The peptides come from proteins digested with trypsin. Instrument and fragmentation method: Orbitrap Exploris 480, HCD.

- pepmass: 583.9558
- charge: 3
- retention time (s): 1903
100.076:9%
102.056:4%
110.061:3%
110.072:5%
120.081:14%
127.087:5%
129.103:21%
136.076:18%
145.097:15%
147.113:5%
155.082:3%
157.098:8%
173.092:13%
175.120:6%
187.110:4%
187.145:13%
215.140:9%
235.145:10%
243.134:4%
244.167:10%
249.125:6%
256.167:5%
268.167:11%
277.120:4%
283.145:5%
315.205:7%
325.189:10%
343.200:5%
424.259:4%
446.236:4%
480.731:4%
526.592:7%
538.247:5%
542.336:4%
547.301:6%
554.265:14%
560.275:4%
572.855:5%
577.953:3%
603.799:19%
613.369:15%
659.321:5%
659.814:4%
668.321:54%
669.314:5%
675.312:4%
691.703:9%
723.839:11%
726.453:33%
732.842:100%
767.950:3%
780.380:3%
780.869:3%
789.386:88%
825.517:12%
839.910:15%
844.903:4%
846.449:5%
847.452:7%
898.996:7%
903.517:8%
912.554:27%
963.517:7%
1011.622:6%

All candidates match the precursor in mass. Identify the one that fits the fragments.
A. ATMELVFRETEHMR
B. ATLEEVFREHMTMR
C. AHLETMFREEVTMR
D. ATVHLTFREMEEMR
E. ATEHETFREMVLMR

Choice B (ATLEEVFREHMTMR).

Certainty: high
What each peak is: E immonium = 102.056, H immonium = 110.072, F immonium = 120.081, a2 = 145.097, b2-H2O = 155.082, b2 = 173.092, y1 = 175.120, internal TL-CO = 187.145, internal TL = 215.140, internal LE = 243.134, b3-H2O = 268.167, y7^2 = 480.731, y12^3 = 526.592, y4 = 538.247, y8^2 = 554.265, y13^3 = 560.275, precursor-H2O^3 = 577.953, y9^2 = 603.799, y10-H2O^2 = 659.321, y10-NH3^2 = 659.814, y10^2 = 668.321, y5 = 675.312, y11-H2O^2 = 723.839, y11^2 = 732.842, y12-H2O^2 = 780.380, y12-NH3^2 = 780.869, y12^2 = 789.386, y13^2 = 839.910
Likely co-fragmented peptide: GVVSVIANIAPK (2+), giving y1 = 147.113, b2 = 157.098, y2 = 244.167, b3 = 256.167, y3 = 315.205, b4 = 343.200, y6 = 613.369, y7 = 726.453, y8 = 825.517, y9 = 912.554, y10 = 1011.622